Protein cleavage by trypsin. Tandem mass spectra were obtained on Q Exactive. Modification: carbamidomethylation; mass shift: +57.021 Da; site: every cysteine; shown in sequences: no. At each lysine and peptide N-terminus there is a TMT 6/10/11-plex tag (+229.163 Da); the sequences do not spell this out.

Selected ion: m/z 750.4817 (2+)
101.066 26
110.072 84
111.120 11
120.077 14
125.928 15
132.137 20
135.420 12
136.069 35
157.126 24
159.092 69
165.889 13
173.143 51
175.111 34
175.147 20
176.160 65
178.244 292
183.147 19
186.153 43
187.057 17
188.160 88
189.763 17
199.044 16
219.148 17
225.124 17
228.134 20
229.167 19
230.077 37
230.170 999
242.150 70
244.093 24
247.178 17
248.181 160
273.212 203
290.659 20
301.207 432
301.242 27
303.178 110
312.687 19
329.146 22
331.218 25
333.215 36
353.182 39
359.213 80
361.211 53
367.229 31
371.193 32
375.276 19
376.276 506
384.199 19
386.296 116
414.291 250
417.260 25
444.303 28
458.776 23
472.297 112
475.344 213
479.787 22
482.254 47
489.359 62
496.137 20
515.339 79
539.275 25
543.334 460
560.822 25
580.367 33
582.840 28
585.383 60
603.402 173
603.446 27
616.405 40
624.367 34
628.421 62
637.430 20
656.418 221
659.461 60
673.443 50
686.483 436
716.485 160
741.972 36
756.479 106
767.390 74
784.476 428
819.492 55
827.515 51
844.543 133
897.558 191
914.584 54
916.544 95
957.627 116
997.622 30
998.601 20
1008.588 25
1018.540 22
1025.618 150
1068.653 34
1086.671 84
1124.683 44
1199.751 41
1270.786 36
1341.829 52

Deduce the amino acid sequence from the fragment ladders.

The 2+ precursor ion, m/z 750.4817, has neutral mass 1498.949 Da.

y fragments, read from the C-terminus, starting with one water and one proton (19.018):
y1 376.276: +357.258 = K(+229.16)
y2 475.344: +99.068 = V
y3 603.402: +128.058 = Q
y4 716.485: +113.083 = L/I
y5 844.543: +128.058 = Q
y6 957.627: +113.084 = L/I
y7 1086.671: +129.044 = E
y8 1199.751: +113.080 = L/I
Last y ion to MH+: 300.21 = A with the terminal +229.16

b ladder from the N-terminus, baseline proton = 1.007:
b1 301.207: +300.200 = A with the terminal +229.16
b2 414.291: +113.084 = L/I
b3 543.334: +129.043 = E
b4 656.418: +113.084 = L/I
b5 784.476: +128.058 = Q
b6 897.558: +113.082 = L/I
b7 1025.618: +128.060 = Q
b8 1124.683: +99.065 = V
Mass difference, last b ion to MH+ minus H2O: 357.26 = K(+229.16)

Assigned peptide AIELQLQVK, theoretical mass 1498.949 Da. The mass differences alone cannot distinguish L from I.

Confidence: firm
Fragment ions:
228.134 int. QV
230.170 intact tag
242.150 int. LQ
273.212 a1
301.207 b1
353.182 int. ELQ-H2O
371.193 int. ELQ
376.276 y1
386.296 a2
414.291 b2
475.344 y2
515.339 a3
543.334 b3
603.402 y3
628.421 a4
656.418 b4
716.485 y4
741.972 p-NH3++
756.479 a5
784.476 b5
827.515 y5-NH3
844.543 y5
897.558 b6
957.627 y6
997.622 a7
1008.588 b7-NH3
1025.618 b7
1068.653 y7-H2O
1086.671 y7
1124.683 b8
1199.751 y8